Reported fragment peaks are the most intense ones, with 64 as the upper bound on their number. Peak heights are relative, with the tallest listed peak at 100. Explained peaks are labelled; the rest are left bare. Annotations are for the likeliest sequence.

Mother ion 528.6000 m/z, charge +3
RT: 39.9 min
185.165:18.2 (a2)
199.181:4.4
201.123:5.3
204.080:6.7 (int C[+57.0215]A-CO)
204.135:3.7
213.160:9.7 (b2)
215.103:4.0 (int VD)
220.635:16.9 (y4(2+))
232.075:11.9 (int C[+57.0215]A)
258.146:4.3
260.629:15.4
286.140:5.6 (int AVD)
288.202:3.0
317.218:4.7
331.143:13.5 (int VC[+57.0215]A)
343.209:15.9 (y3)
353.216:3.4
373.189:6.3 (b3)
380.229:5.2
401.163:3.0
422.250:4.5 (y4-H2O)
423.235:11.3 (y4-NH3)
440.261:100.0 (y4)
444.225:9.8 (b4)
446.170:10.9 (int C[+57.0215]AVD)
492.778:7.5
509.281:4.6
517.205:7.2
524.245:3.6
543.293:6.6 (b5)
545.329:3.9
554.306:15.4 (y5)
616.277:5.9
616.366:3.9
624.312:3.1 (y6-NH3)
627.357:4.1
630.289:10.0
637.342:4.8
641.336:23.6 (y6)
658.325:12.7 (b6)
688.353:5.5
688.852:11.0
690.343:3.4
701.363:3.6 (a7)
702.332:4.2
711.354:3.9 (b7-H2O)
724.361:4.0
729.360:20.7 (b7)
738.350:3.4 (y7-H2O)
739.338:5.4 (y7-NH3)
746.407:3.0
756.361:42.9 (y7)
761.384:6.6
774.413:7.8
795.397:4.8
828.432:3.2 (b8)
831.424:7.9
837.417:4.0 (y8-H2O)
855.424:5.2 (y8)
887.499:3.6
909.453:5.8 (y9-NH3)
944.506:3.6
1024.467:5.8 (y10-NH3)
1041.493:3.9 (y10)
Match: LVC[+57.0215]AVDAVDSNPPAR
Confidence: high, 99%
Theoretical neutral mass: 1582.7773 Da
Intensity explained: 70%
Bonds covered: 11 of 14
Source protein: Sialic acid-binding Ig-like lectin 9 (SIGLEC9, Q9Y336)
Protein positions: 270-284
Taxon: Homo sapiens

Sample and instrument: The origin of the sample is Homo sapiens. Recorded for this sample: material: exosomes (extracellular vesicles) from AML blasts; clinical group: acute myeloid leukemia; method: LC-MS/MS, Q Exactive. The peptides come from proteins digested with trypsin. Spectra were acquired by HCD fragmentation.